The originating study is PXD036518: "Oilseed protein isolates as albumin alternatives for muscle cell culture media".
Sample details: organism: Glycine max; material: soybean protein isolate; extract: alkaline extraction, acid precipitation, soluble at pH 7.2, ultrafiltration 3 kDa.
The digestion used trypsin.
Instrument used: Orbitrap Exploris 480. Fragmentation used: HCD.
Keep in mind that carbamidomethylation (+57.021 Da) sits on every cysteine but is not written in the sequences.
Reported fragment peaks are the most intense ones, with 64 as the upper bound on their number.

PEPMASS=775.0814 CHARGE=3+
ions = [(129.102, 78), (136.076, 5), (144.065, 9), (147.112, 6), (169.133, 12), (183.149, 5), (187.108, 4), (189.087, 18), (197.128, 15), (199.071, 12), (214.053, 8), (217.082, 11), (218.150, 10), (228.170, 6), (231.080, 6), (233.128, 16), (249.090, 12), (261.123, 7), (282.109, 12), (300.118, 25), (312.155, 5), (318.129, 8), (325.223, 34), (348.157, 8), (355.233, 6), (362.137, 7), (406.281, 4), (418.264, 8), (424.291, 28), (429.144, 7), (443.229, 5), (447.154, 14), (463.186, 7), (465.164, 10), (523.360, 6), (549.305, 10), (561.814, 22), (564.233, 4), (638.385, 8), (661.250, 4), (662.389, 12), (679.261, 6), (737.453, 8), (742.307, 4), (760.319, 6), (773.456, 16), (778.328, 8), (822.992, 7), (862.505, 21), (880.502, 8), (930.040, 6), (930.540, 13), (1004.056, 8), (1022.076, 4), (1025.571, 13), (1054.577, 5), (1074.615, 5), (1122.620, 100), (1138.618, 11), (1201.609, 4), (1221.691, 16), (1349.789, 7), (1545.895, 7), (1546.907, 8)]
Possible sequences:
1. DTTM[Oxidation]VDVPVKVPYSILMSLAK, probability 0.99
Mods: oxidation on M4
Calculated mass: 2322.2215 Da
Backbone bonds with an ion: 16 of 20
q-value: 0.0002
Species: Glycine max
Residues the ladder does not order: D1-T2, P8-V9, S14-I15, S18-L19
Interpreted peaks: 129.102 y1-18 | 136.076 imm. Y | 147.112 y1 | 169.133 internal-VP-28 | 189.087 a2 | 197.128 internal-VP | 199.071 b2-18 | 217.082 b2 | 218.150 y2 | 228.170 internal-VK | 231.080 internal-TM[Oxidation]-18 | 233.128 internal-PY-28 | 249.090 internal-TM[Oxidation] | 261.123 internal-PY | 300.118 b3-18 | 312.155 internal-DVP | 318.129 b3 | 325.223 internal-PVK | 348.157 internal-TM[Oxidation]V | 362.137 internal-M[Oxidation]VD | 418.264 y4 | 424.291 internal-VPVK | 447.154 b4-18 | 463.186 internal-TM[Oxidation]VD | 465.164 b4 | 549.305 y5 | 561.814 y10^2+ | 564.233 b5 | 661.250 b6-18 | 662.389 y6 | 679.261 b6 | 760.319 b7-18 | 773.456 y14^2+ | 778.328 b7 | 822.992 y15^2+ | 862.505 y8 | 880.502 y16^2+ | 930.040 y17^2+ | 1025.571 y9 | 1122.620 y10 | 1201.609 b11 | 1221.691 y11 | 1349.789 y12 | 1545.895 y14 | 1546.907 y14 isotope